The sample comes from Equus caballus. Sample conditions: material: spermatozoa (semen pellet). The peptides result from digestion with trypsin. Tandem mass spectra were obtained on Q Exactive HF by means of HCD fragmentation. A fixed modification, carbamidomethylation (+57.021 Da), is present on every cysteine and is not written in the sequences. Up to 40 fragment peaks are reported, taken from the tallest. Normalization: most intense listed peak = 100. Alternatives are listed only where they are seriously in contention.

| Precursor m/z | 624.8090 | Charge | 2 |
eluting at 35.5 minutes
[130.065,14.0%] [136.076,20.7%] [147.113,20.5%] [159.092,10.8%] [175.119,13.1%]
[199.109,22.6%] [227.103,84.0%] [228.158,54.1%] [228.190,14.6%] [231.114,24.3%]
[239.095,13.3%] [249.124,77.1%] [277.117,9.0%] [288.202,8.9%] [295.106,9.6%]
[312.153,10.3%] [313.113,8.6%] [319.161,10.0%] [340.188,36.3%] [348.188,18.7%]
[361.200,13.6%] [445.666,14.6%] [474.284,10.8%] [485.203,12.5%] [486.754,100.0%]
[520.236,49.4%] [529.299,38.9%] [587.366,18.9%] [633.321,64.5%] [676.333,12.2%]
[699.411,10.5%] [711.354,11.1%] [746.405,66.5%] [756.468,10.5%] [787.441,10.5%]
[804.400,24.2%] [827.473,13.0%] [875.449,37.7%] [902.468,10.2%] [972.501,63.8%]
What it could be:
1. EFPEILGDSNK | 0.99
Mods: none | Error: +0.1 ppm | Share of listed intensity explained: 62% | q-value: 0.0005 | Source protein: Carboxylic ester hydrolase (CES5A, F7C7A8)
Labelled peaks: [(147.113, "y1"), (199.109, "internal PE-CO"), (227.103, "internal PE"), (249.124, "a2"), (277.117, "b2"), (340.188, "internal PEI"), (348.188, "y3"), (485.203, "b4-H2O"), (486.754, "y9++"), (520.236, "y5"), (633.321, "y6"), (746.405, "y7"), (875.449, "y8"), (972.501, "y9")]